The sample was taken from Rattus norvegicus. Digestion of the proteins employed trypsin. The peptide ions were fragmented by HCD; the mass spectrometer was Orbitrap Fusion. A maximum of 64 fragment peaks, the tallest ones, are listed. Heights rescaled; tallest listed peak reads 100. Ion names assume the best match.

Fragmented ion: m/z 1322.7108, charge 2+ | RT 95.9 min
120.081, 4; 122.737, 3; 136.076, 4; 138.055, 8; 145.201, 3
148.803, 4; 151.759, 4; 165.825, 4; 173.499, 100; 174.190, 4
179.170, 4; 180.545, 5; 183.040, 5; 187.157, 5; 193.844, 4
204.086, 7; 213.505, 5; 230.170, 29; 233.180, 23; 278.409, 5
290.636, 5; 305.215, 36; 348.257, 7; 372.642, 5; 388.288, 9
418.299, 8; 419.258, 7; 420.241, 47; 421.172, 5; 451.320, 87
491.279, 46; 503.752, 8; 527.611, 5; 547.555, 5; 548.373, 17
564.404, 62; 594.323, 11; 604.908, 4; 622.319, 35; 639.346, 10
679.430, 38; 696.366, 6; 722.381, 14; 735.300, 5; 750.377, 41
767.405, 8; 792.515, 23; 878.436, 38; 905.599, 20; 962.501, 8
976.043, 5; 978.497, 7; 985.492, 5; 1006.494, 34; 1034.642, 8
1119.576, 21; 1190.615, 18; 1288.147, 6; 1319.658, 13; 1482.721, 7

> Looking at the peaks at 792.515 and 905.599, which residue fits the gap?
For a gap of 113.084, the match is leucine or isoleucine (L/I), with residue mass 113.084.

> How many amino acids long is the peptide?
The peptide is 17 residues long.

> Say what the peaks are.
{"imm Y": 136.076, "whole tag": 305.215, "b1": 420.241, "EYQ internal": 421.172, "y1": 451.320, "b2": 491.279, "y2": 564.404, "a3": 594.323, "b3": 622.319, "y3": 679.430, "a4": 722.381, "b4": 750.377, "y4": 792.515, "b5": 878.436, "y5": 905.599, "a6": 978.497, "b6": 1006.494, "y6": 1034.642, "b7": 1119.576, "b8": 1190.615, "b9": 1319.658, "b10": 1482.721}

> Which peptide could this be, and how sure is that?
{"(+304.21)-DAMQQQLAEYQELLDIK(+304.21)": "99%"}